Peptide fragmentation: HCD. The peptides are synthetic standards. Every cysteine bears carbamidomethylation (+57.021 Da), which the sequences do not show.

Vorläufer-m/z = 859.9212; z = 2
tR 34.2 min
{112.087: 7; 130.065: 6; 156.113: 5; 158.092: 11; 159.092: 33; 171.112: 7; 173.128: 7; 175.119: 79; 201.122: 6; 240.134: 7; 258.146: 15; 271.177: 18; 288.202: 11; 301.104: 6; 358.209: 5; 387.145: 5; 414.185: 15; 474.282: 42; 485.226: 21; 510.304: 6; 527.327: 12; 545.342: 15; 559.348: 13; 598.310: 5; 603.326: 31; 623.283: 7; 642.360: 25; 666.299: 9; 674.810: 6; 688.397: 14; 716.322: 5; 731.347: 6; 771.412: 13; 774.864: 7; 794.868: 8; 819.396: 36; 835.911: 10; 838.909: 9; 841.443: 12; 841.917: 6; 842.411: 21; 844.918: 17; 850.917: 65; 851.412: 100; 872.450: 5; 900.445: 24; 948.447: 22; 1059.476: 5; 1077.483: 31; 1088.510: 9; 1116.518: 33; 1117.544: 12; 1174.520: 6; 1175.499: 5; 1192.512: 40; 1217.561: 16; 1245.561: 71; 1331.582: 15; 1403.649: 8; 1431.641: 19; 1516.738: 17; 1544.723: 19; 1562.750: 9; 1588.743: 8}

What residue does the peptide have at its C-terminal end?
R, arginine.

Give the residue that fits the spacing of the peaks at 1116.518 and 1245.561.
It works out to 129.043, which fits glutamate (E) (residue mass 129.043).

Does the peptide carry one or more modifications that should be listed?
No.

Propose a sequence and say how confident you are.
LGSLRDEESEEWLR
Reliability: high, 99%

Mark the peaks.
  112.087 immonium R-NH3
  158.092 y1-NH3+
  159.092 immonium W
  171.112 b2+
  173.128 internal SL-CO
  175.119 y1+
  201.122 internal SL
  240.134 b3-H2O+
  258.146 b3+
  271.177 y2-NH3+
  288.202 y2+
  474.282 y3+
  510.304 b5-NH3+
  527.327 b5+
  603.326 y4+
  623.283 b11++
  642.360 b6+
  666.299 y10-NH3++
  674.810 y10++
  716.322 b12++
  731.347 y11++
  774.864 y12++
  794.868 y13-NH3++
  819.396 y6+
  850.917 prec-H2O++
  851.412 prec-NH3++
  872.450 a8+
  900.445 b8+
  948.447 y7+
  1059.476 y8-H2O+
  1077.483 y8+
  1116.518 b10+
  1175.499 y9-NH3+
  1192.512 y9+
  1217.561 a11+
  1245.561 b11+
  1331.582 y10-NH3+
  1403.649 a12+
  1431.641 b12+
  1516.738 a13+
  1544.723 b13+
  1588.743 y13-NH3+

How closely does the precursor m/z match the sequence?
The computed m/z is 859.9208; the error is therefore +0.4 ppm.

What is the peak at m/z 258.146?
You are looking at b3+ at m/z 258.146, which corresponds to the first 3 residues (LGS), charge 1+.

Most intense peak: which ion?
It is prec-NH3++ at m/z 851.412: the whole peptide after loss of ammonia.

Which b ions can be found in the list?
b2, b3, b5, b6, b8, b10, b11, b12 and b13.